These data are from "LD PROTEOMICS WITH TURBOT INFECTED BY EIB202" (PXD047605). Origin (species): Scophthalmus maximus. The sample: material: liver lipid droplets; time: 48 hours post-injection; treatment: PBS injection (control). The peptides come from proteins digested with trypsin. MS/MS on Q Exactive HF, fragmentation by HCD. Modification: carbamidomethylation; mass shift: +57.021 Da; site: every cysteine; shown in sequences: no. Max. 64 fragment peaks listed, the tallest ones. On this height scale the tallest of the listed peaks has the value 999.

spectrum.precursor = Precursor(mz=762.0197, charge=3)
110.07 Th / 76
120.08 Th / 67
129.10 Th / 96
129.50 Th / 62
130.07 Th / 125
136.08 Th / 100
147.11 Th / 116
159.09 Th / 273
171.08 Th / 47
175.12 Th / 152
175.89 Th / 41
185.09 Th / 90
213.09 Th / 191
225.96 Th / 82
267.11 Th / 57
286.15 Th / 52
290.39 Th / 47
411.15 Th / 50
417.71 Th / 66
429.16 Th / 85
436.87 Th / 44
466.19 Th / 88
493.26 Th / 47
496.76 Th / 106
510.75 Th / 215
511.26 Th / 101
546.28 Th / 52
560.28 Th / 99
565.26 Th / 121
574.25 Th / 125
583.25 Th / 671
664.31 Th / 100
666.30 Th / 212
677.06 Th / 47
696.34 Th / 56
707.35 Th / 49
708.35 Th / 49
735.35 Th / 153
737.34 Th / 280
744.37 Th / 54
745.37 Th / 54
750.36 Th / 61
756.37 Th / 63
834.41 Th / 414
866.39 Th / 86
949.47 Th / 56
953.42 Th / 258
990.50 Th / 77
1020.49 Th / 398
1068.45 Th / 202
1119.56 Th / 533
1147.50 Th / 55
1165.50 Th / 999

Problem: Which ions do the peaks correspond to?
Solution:
mz,ion
110.07,H immonium
159.09,W immonium
175.12,y_1
185.09,PD-CO internal
213.09,PD internal
267.11,EH internal
286.15,VW internal
417.71,b_9++
429.16,PDSE internal
466.19,y_3
510.75,b_10++
560.28,b_11++
565.26,y_4
574.25,y_10-H2O++
583.25,y_10++
664.31,b_7
666.30,y_5
737.34,y_6
834.41,b_9
866.39,y_7
953.42,y_8
1020.49,b_10
1068.45,y_9
1119.56,b_11
1147.50,y_10-H2O
1165.50,y_10

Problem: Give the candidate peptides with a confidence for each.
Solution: APTGEHAAVWVPDSEATVCMR
Confidence in the match: 99%

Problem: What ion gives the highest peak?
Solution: The identity of the m/z 1165.50 peak is y_10: the last 10 residues (PDSEATVCMR), charge 1+.

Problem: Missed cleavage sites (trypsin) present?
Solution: The peptide contains none.

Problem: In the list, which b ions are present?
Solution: b7, b9, b10 and b11.